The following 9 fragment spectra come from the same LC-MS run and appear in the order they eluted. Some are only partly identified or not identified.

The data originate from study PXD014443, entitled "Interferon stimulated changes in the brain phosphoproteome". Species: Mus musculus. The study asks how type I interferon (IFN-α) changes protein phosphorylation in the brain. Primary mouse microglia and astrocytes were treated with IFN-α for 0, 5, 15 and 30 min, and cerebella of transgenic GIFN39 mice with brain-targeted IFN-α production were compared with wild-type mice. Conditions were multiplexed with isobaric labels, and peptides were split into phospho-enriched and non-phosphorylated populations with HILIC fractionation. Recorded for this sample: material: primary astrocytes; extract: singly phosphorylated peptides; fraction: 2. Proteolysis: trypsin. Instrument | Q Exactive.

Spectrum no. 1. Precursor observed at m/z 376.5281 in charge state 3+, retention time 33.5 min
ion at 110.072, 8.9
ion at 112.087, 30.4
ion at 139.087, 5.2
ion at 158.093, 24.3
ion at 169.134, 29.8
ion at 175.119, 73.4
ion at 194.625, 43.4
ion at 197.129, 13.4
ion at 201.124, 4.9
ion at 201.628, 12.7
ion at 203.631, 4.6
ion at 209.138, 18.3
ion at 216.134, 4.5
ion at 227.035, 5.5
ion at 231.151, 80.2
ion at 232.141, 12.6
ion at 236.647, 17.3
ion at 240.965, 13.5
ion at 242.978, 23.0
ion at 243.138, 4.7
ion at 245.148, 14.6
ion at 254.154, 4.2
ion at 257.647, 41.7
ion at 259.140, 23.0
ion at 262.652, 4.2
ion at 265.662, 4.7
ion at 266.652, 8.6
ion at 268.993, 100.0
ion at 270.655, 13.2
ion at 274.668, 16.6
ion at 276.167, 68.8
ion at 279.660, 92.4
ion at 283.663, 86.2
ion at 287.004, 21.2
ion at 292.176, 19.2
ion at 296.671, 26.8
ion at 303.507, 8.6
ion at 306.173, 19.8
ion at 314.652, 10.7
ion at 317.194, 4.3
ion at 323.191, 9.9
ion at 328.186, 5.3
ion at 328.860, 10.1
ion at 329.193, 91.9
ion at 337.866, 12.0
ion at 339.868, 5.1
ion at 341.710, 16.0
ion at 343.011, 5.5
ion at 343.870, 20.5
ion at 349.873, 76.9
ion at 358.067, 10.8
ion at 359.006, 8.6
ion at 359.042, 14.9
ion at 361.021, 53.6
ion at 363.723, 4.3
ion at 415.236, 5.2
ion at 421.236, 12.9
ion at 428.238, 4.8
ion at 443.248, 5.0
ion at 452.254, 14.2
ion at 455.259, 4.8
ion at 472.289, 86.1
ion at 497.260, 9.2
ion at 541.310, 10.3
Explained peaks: 175.12: y1 | 276.17: y2 | 472.29: y4 | 236.65: y4 2+ | 232.14: b1 | 194.63: b2 2+ | 245.15: b3 2+ | 158.09: y1-NH3 | 259.14: y2-NH3 | 455.26: y4-NH3 | 541.31: y5-H3PO4 | 279.66: b4-H3PO4 2+ | 328.19: b5-H3PO4 2+ | 343.87: precursor-H3PO4 3+ | 112.09: Imm-R-NH3
Assignment: [iTRAQ4plex]-SRTS[Phospho]PVTR
Reliability: 98%
Mods: an iTRAQ 4-plex tag on the N-terminus and phosphorylation on S4 | Bond coverage: 6 of 7 | From protein: Serine/arginine repetitive matrix protein 2 (Srrm2, Q8BTI8) | Protein's organism: Mus musculus | Residues whose order the peaks leave open: P5-V6

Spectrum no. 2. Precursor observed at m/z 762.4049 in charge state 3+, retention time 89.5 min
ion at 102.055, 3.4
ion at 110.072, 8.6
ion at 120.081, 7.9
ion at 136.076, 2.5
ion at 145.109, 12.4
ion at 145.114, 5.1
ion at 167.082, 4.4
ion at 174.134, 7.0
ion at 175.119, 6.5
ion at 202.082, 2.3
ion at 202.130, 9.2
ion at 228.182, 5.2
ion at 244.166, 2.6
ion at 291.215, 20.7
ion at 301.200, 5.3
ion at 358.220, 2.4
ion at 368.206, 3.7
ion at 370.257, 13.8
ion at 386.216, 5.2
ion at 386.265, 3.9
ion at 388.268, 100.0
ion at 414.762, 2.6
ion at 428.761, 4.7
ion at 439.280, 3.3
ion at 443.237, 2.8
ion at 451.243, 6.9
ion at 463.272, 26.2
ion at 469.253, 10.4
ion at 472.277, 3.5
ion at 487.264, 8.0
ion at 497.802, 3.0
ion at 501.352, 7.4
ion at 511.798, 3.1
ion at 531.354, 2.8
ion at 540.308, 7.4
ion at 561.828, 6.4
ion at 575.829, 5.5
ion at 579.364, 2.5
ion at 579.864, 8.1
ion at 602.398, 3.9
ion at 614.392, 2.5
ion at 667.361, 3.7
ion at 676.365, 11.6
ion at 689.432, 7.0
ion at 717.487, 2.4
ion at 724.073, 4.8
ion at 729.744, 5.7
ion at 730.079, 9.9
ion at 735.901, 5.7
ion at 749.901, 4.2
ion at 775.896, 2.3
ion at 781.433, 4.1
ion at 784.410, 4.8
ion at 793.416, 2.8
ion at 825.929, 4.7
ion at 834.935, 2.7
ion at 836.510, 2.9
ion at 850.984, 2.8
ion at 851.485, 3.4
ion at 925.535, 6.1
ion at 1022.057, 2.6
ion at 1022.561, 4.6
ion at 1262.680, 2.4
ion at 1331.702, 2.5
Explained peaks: 291.22: y1 | 388.27: y2 | 501.35: y3 | 602.40: y4 | 689.43: y5 | 1262.68: y11 | 202.13: b1 | 386.22: b3 | 487.26: b4 | 428.76: b6 2+ | 370.26: y2-H2O | 1331.70: y12-H3PO4 | 850.98: y14-H3PO4 2+ | 368.21: b3-H2O | 469.25: b4-H2O | 925.54: b7-H3PO4 | 463.27: b7-H3PO4 2+ | 511.80: b8-H3PO4 2+ | 540.31: b9-H3PO4 2+ | 575.83: b10-H3PO4 2+ | 676.37: b12-H3PO4 2+ | 749.90: b13-H3PO4 2+ | 793.42: b14-H3PO4 2+ | 174.13: a1 | 358.22: a3 | 729.74: precursor-H3PO4 3+ | 202.08: internal-SN | 120.08: Imm-F | 145.11: cleaved tag | 730.08: precursor-H3PO4 3+ isotope | 851.49: y14-H3PO4 2+ isotope
Assignment: [iTRAQ4plex]-GPSTPK[iTRAQ4plex]S[Phospho]PGASNFSTLPK[iTRAQ4plex]
Reliability: 99%
Mods: an iTRAQ 4-plex tag on the N-terminus, an iTRAQ 4-plex tag on K6, phosphorylation on S7 and an iTRAQ 4-plex tag on K18 | Bond coverage: 10 of 17 | From protein: Ubiquitin carboxyl-terminal hydrolase 15 (Usp15, Q8R5H1) | Protein's organism: Mus musculus | Residues whose order the peaks leave open: P2-S3, P5-K6, P8-F13

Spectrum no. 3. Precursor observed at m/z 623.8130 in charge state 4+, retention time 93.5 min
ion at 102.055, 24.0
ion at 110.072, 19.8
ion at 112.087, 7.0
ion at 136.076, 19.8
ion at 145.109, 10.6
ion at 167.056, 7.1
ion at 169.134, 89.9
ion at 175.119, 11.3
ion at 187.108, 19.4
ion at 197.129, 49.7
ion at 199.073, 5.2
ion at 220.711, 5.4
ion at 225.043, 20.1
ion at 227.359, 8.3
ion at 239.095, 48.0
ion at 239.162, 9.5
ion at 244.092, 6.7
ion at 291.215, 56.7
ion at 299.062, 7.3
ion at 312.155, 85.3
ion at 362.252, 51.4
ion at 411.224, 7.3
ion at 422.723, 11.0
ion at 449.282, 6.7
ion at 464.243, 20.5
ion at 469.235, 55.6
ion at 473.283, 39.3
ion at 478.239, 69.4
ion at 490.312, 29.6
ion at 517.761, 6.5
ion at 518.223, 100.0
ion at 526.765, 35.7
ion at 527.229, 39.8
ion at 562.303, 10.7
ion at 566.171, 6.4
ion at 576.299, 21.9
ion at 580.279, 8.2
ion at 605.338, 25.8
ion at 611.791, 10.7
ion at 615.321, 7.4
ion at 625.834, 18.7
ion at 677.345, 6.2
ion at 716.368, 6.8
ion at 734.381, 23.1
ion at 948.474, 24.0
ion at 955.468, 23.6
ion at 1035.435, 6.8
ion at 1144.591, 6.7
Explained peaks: 291.22: y1 | 362.25: y2 | 490.31: y3 | 605.34: y4 | 734.38: y5 | 948.47: y7 | 1144.59: y9 | 527.23: b8 2+ | 473.28: y3-NH3 | 716.37: y5-H2O | 955.47: b8-H3PO4 | 1035.44: b8-H2O | 478.24: b8-H3PO4 2+ | 518.22: b8-H2O 2+ | 526.77: b9-H3PO4 2+ | 576.30: b10-H3PO4 2+ | 625.83: b11-H3PO4 2+ | 169.13: internal-PV-CO | 197.13: internal-PV | 244.09: internal-DQ | 312.16: internal-PVD | 411.22: internal-VPVD | 102.06: Imm-E | 112.09: Imm-R-NH3 | 145.11: cleaved tag
Assignment: [iTRAQ4plex]-GREPSS[Phospho]SQPVVPVDVEDQAK[iTRAQ4plex]
Reliability: 45%
Other candidates: [iTRAQ4plex]-GREPS[Phospho]SSQPVVPVDVEDQAK[iTRAQ4plex] (prob. 35%); [iTRAQ4plex]-GREPSSS[Phospho]QPVVPVDVEDQAK[iTRAQ4plex] (prob. 15%)
From protein: Pre-B-cell leukemia transcription factor-interacting protein 1 (Pbxip1, Q3TVI8) | Protein's organism: Mus musculus

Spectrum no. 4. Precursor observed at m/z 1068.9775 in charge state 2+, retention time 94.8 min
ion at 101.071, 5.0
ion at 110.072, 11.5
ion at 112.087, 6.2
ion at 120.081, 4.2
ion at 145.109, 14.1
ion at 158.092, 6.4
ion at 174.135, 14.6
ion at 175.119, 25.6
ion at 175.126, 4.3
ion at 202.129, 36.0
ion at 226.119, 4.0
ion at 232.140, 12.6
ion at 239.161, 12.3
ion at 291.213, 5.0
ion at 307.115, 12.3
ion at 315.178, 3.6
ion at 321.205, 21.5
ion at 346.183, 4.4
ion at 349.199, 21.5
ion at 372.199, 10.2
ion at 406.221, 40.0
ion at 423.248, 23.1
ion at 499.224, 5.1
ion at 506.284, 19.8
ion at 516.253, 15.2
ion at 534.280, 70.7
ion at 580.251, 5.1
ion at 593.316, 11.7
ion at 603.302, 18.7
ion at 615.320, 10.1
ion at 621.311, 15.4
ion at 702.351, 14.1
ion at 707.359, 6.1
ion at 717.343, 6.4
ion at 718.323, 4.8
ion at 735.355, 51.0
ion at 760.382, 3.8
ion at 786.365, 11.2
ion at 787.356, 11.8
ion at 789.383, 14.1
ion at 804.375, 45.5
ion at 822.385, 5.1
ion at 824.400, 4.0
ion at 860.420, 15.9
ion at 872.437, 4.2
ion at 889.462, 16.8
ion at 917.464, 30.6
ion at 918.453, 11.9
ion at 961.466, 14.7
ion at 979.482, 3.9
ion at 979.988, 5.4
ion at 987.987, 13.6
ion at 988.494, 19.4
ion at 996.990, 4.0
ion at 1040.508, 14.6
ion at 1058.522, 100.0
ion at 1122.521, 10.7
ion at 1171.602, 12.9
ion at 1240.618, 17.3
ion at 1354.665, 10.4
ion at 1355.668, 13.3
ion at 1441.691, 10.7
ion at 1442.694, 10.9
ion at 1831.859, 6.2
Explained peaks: 175.12: y1 | 232.14: y2 | 580.25: y6 | 1122.52: y12 | 202.13: b1 | 349.20: b2 | 406.22: b3 | 534.28: b4 | 621.31: b5 | 735.36: b6 | 158.09: y1-NH3 | 315.18: y3-CH4SO | 372.20: y4-CH4SO | 516.25: y6-CH4SO | 615.32: y7-CH4SO | 702.35: y8-CH4SO | 789.38: y9-CH4SO | 860.42: y10-CH4SO | 961.47: y11-CH4SO | 1058.52: y12-CH4SO | 1171.60: y13-CH4SO | 603.30: b5-H2O | 717.34: b6-H2O | 718.32: b6-NH3 | 804.38: b7-H3PO4 | 917.46: b8-H3PO4 | 174.14: a1 | 321.21: a2 | 506.28: a4 | 593.32: a5 | 707.36: a6 | 101.07: Imm-Q | 112.09: Imm-R-NH3 | 120.08: Imm-F | 145.11: cleaved tag
Assignment: [iTRAQ4plex]-GFGQSNS[Phospho]LPTASSVGSGM[Oxidation]GR
Reliability: 35%
Other candidates: [iTRAQ4plex]-GFGQSNSLPT[Phospho]ASSVGSGM[Oxidation]GR (prob. 25%); [iTRAQ4plex]-GFGQSNSLPTAS[Phospho]SVGSGM[Oxidation]GR (prob. 20%); [iTRAQ4plex]-GFGQSNSLPTASS[Phospho]VGSGM[Oxidation]GR (prob. 15%)

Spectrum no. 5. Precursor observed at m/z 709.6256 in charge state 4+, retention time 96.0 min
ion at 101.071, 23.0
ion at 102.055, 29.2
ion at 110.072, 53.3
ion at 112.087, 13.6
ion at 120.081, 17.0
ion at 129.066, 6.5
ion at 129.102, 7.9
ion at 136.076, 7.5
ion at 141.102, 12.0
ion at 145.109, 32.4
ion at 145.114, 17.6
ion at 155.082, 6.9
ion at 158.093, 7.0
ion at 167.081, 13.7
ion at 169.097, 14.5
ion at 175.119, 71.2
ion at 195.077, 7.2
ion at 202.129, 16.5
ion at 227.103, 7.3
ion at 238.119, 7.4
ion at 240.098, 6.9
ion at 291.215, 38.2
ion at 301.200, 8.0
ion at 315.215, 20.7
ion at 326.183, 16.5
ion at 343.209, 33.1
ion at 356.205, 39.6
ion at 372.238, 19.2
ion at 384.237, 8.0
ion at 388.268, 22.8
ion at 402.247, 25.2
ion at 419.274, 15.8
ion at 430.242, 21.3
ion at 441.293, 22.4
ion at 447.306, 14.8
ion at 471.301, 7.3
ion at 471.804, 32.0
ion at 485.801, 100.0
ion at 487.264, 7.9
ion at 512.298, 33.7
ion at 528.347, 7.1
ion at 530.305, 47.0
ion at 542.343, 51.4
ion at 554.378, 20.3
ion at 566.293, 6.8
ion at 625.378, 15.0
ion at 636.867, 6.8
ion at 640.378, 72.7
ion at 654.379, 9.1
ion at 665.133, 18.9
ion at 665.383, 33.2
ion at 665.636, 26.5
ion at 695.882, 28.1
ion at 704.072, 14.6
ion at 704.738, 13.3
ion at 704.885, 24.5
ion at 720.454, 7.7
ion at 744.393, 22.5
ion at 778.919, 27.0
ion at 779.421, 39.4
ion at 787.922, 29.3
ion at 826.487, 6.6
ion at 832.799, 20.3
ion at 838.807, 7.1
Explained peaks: 175.12: y1 | 343.21: y3 | 430.24: y4 | 640.38: y6 | 202.13: b1 | 315.22: b2 | 402.25: b3 | 530.31: b4 | 485.80: b7 2+ | 542.34: b8 2+ | 158.09: y1-NH3 | 326.18: y3-NH3 | 695.88: y13-H3PO4 2+ | 384.24: b3-H2O | 512.30: b4-H2O | 625.38: b10-H3PO4 2+ | 441.29: internal-PAK[iTRAQ4plex] | 554.38: internal-PAK[iTRAQ4plex]L | 101.07: Imm-Q | 112.09: Imm-R-NH3 | 145.11: cleaved tag
Assignment: [iTRAQ4plex]-GLSQPAK[iTRAQ4plex]LPS[Phospho]PAQTQRS[Phospho]PLSPAR
Reliability: 80%
Other candidates: [iTRAQ4plex]-GLSQPAK[iTRAQ4plex]LPS[Phospho]PAQT[Phospho]QRSPLSPAR (prob. 10%)
From protein: MICAL-like protein 2 (Micall2, Q3TN34) | Protein's organism: Mus musculus

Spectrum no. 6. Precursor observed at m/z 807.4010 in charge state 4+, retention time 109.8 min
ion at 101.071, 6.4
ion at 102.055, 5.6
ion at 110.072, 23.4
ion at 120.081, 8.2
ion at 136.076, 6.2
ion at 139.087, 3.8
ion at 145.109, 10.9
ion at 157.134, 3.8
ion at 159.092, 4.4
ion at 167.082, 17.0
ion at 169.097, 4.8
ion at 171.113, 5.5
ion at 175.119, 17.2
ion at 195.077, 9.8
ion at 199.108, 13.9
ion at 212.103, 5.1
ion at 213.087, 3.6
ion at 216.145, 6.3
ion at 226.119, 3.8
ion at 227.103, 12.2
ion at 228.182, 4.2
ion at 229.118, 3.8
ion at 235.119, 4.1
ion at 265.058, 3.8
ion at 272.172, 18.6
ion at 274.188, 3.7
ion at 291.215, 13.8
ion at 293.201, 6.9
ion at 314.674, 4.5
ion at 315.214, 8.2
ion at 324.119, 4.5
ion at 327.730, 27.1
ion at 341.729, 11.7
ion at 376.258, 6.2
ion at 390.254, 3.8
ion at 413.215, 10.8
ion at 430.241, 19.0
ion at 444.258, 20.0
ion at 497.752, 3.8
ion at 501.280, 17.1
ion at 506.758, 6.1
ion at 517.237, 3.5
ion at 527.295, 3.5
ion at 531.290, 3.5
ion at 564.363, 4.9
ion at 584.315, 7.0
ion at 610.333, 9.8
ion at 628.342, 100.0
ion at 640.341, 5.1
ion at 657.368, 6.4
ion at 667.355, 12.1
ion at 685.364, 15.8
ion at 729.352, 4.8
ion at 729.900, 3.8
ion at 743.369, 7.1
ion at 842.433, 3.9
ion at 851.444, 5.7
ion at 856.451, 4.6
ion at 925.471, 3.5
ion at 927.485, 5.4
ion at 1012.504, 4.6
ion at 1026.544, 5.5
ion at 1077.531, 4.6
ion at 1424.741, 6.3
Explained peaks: 175.12: y1 | 430.24: y4 | 531.29: y5 | 628.34: y6 | 314.67: y6 2+ | 743.37: y7 | 856.45: y8 | 927.49: y9 | 1424.74: y14 | 1026.54: y18 2+ | 216.15: b1 | 315.21: b2 | 444.26: b3 | 501.28: b4 | 685.36: b6 | 413.22: y4-NH3 | 610.33: y6-H2O | 667.36: b6-H2O | 851.44: b8-H3PO4 | 1077.53: b10-H3PO4 | 657.37: a6 | 169.10: internal-PA | 171.11: internal-PT-CO | 199.11: internal-PT | 213.09: internal-DP | 227.10: internal-PE | 229.12: internal-VE | 265.06: internal-PS[Phospho] | 102.06: Imm-E | 145.11: cleaved tag
Assignment: [iTRAQ4plex]-AVEGPSPS[Phospho]PEPEEK[iTRAQ4plex]PAESLAIDPTPGTR
Reliability: 95%
Mods: an iTRAQ 4-plex tag on the N-terminus, phosphorylation on S8 and an iTRAQ 4-plex tag on K14 | Bond coverage: 14 of 27 | From protein: Ras-responsive element-binding protein 1 (Rreb1, Q3UH06) | Protein's organism: Mus musculus | Residues whose order the peaks leave open: P5-S6, P7-E10, P11-K14, P15-L19, P25-T27

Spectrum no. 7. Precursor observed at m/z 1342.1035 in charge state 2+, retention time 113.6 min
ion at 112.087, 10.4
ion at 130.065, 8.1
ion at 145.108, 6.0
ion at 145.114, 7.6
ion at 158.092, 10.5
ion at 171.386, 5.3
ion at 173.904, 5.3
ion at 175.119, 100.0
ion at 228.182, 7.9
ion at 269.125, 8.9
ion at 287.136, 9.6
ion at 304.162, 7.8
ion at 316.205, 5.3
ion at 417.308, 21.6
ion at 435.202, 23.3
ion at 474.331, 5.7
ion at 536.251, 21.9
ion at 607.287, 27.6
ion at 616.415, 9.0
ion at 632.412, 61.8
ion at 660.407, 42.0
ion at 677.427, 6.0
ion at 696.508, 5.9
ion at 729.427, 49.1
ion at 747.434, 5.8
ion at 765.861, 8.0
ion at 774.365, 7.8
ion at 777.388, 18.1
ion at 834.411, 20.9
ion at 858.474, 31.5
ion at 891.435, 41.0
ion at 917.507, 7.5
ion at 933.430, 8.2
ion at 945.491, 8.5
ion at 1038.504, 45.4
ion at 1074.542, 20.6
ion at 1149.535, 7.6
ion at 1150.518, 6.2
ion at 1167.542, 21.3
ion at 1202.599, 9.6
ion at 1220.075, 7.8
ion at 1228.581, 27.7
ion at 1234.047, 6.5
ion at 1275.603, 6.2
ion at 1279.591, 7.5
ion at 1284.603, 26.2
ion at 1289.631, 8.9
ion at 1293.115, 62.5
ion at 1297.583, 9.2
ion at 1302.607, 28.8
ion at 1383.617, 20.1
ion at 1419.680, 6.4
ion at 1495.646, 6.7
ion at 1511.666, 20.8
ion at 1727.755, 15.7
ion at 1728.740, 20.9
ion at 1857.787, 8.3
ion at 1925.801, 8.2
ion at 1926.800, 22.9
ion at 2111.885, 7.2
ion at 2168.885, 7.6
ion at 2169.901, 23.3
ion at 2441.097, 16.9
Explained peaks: 175.12: y1 | 304.16: y2 | 435.20: y3 | 536.25: y4 | 607.29: y5 | 777.39: y7 | 834.41: y8 | 891.44: y9 | 1038.50: y10 | 1167.54: y11 | 1383.62: y13 | 1511.67: y14 | 417.31: b1 | 474.33: b2 | 660.41: b3 | 747.43: b4 | 158.09: y1-NH3 | 287.14: y2-NH3 | 1149.54: y11-H2O | 1150.52: y11-NH3 | 1925.80: y18-H3PO4 | 2111.89: y19-H3PO4 | 729.43: b4-H2O | 858.47: b5-H2O | 945.49: b6-H3PO4 | 1074.54: b7-H3PO4 | 1202.60: b8-H3PO4 | 1289.63: b9-H3PO4 | 774.37: b11-H3PO4 2+ | 933.43: b15-H3PO4 2+ | 632.41: a3 | 1293.12: precursor-H3PO4 2+ | 112.09: Imm-R-NH3 | 145.11: cleaved tag
Assignment: [iTRAQ4plex]-K[iTRAQ4plex]GWSES[Phospho]EQSEEFGGGIATMER
Reliability: 55%
Other candidates: [iTRAQ4plex]-K[iTRAQ4plex]GWS[Phospho]ESEQSEEFGGGIATMER (prob. 45%)
From protein: LIM domain and actin-binding protein 1 (Lima1, Q9ERG0) | Protein's organism: Mus musculus

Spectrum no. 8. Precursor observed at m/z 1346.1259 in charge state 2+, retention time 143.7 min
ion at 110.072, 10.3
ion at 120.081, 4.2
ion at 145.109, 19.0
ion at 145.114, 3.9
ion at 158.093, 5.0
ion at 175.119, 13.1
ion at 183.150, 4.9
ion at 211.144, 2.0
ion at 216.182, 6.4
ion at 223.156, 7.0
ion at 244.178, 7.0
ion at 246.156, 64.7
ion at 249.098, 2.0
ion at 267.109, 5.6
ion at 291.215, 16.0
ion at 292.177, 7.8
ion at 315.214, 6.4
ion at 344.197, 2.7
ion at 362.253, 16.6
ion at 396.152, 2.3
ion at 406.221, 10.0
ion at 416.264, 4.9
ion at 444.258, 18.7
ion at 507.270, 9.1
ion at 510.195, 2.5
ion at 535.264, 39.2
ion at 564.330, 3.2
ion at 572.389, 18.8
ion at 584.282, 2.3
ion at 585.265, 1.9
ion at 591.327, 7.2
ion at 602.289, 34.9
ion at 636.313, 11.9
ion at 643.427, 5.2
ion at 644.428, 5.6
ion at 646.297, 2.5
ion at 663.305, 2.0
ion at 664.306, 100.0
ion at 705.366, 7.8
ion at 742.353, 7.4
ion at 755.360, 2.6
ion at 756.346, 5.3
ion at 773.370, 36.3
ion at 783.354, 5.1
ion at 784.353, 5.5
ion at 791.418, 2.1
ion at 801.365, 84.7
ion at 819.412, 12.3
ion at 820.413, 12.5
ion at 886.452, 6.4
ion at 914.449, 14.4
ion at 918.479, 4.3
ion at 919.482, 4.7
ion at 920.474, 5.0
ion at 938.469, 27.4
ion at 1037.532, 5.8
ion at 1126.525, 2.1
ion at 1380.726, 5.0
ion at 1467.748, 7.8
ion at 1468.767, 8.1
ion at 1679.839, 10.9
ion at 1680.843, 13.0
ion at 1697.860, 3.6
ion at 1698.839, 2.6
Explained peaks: 175.12: y1 | 246.16: y2 | 602.29: y6 | 292.18: b1 | 406.22: b2 | 535.26: b3 | 664.31: b4 | 801.37: b5 | 914.45: b6 | 1126.53: b8 | 158.09: y1-NH3 | 584.28: y6-H2O | 585.27: y6-NH3 | 742.35: y8-H3PO4 | 938.47: y10-H3PO4 | 1037.53: y11-H3PO4 | 1380.73: y14-H3PO4 | 1467.75: y15-H3PO4 | 1679.84: y17-H3PO4 | 646.30: b4-H2O | 783.35: b5-H2O | 819.41: b13-H2O 2+ | 507.27: a3 | 636.31: a4 | 773.37: a5 | 886.45: a6 | 183.15: internal-IP-CO | 211.14: internal-IP | 249.10: internal-EH-H2O | 267.11: internal-EH | 344.20: internal-PFV | 396.15: internal-EEH | 510.20: internal-NEEH | 110.07: Imm-H | 120.08: Imm-F | 145.11: cleaved tag | 1680.84: y17-H3PO4 isotope
Assignment: [iTRAQ4plex]-FNEEHIPDSPFVVPVAS[Phospho]PSGDAR
Reliability: 99%
Mods: an iTRAQ 4-plex tag on the N-terminus and phosphorylation on S17 | Bond coverage: 10 of 22 | From protein: Filamin-A (Flna, Q8BTM8) | Protein's organism: Mus musculus | Residues whose order the peaks leave open: P7-D8, S9-S17, P18-D21

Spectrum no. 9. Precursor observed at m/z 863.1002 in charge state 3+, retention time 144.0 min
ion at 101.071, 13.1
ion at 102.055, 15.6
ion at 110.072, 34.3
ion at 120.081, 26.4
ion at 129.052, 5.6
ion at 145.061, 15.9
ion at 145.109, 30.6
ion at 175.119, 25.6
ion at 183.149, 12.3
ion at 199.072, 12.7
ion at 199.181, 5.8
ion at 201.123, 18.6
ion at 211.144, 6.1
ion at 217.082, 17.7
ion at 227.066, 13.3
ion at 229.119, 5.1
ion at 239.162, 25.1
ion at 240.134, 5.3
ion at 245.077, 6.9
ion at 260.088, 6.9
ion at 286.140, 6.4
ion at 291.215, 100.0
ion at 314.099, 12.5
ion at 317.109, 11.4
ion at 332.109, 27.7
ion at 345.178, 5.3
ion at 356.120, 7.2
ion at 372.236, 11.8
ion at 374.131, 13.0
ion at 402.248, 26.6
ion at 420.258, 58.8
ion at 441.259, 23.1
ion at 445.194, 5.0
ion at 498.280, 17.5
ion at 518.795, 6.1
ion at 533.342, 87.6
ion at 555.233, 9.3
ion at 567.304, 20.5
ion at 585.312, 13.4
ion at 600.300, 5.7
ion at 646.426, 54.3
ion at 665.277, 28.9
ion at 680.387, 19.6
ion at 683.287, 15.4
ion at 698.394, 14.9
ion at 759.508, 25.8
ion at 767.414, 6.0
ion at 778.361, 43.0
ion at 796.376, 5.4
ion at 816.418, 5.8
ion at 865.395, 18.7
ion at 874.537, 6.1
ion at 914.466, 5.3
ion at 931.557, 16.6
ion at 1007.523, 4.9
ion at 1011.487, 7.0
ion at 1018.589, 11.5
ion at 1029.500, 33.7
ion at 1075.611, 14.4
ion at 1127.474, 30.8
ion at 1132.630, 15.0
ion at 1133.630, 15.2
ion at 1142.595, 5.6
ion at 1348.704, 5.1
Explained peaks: 291.22: y1 | 420.26: y2 | 533.34: y3 | 646.43: y4 | 759.51: y5 | 874.54: y6 | 931.56: y7 | 1018.59: y8 | 1075.61: y9 | 1132.63: y10 | 372.24: b2 | 683.29: b5 | 796.38: b6 | 1127.47: b9 | 402.25: y2-H2O | 441.26: b3-H3PO4 | 498.28: b4-H3PO4 | 585.31: b5-H3PO4 | 665.28: b5-H2O | 698.39: b6-H3PO4 | 778.36: b6-H2O | 865.40: b7-H2O | 914.47: b8-H3PO4 | 1029.50: b9-H3PO4 | 145.06: internal-GS | 199.07: internal-SE-H2O | 201.12: internal-SL | 217.08: internal-SE | 227.07: internal-ED-H2O | 229.12: internal-DL | 245.08: internal-ED | 260.09: internal-SGD | 286.14: internal-DLG | 314.10: internal-SED-H2O | 317.11: internal-GSGD | 332.11: internal-SED | 345.18: internal-GSLS | 445.19: internal-LSED | 102.06: Imm-E | 145.11: cleaved tag | 1133.63: y10 isotope
Assignment: [iTRAQ4plex]-LNS[Phospho]GSLSEDLGSAGGSGDIILEK[iTRAQ4plex]
Reliability: 99%
Mods: an iTRAQ 4-plex tag on the N-terminus, phosphorylation on S3 and an iTRAQ 4-plex tag on K23 | Bond coverage: 14 of 22 | From protein: Histone-lysine N-methyltransferase EHMT2 (Ehmt2, Q9Z148) | Protein's organism: Mus musculus | Residues whose order the peaks leave open: L1-N2, S3-S5, S7-D9, L10-A13